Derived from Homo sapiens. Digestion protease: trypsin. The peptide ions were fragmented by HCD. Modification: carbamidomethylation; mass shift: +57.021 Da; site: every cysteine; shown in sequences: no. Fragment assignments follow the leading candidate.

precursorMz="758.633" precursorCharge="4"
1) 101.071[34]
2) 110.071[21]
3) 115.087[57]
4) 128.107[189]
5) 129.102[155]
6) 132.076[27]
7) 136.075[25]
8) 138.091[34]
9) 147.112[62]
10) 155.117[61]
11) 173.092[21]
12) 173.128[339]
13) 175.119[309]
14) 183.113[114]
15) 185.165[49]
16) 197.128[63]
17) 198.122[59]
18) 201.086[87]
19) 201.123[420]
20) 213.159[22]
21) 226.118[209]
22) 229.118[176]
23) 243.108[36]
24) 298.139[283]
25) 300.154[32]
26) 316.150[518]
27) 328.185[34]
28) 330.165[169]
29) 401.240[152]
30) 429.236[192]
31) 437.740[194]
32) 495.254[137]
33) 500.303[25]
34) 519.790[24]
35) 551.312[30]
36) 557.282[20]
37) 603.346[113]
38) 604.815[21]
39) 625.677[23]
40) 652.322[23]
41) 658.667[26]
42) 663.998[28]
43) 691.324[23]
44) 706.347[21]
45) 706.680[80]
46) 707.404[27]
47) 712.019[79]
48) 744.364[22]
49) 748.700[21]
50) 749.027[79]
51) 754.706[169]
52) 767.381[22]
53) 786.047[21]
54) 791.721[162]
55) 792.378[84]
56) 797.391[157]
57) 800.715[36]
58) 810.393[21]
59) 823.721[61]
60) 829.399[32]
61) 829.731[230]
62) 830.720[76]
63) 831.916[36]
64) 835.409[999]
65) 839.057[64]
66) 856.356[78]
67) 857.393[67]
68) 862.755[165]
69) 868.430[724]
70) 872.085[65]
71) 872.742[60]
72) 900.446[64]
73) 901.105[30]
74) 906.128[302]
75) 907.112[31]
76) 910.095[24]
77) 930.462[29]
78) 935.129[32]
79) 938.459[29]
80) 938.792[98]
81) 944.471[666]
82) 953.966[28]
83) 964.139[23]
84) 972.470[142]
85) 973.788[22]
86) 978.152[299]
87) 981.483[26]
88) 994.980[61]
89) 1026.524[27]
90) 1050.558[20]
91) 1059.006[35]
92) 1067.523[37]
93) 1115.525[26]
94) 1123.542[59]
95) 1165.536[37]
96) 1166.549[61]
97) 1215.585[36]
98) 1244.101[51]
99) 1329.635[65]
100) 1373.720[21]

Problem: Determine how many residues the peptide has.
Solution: Residue count: 25.

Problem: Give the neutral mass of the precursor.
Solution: A neutral mass of 3030.503 Da follows from (m/z − 1.00728) × 4.

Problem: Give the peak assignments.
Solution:
y(1)+	175.119
y(5)+	603.346
y(7)++	437.740
y(8)++	495.254
y(12)++	767.381
y(13)++	831.916
y(17)++	1067.523
y(17)+++	712.019
y(18)+++	754.706
y(19)+++	797.391
y(20)+++	835.409
y(21)+++	868.430
y(22)+++	906.128
y(23)+++	944.471
y(24)+++	978.152
b(2)+	201.123
b(3)+	316.150
b(4)+	429.236
b(9)+	1026.524
b(20)+++	810.393
y(8)-NH3+	972.470
y(16)-NH3++	994.980
y(17)-NH3++	1059.006
y(20)-NH3++	1244.101
b(2)-H2O+	183.113
b(3)-H2O+	298.139
a(2)+	173.128
a(4)+	401.240
int LV-CO	185.165
int LV	213.159
int DL	229.118
int NQ	243.108
int DLV	328.185
int TDL	330.165
int REDR	557.282
immonium Q	101.071

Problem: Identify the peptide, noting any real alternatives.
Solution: VTDLVNQQQTLEEKMREDRDSLVER
Confidence in the match: near certain, 99%

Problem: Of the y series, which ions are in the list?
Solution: y1, y5, y7, y8, y12, y13, y17, y18, y19, y20, y21, y22, y23 and y24.

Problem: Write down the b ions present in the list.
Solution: b2, b3, b4, b9 and b20.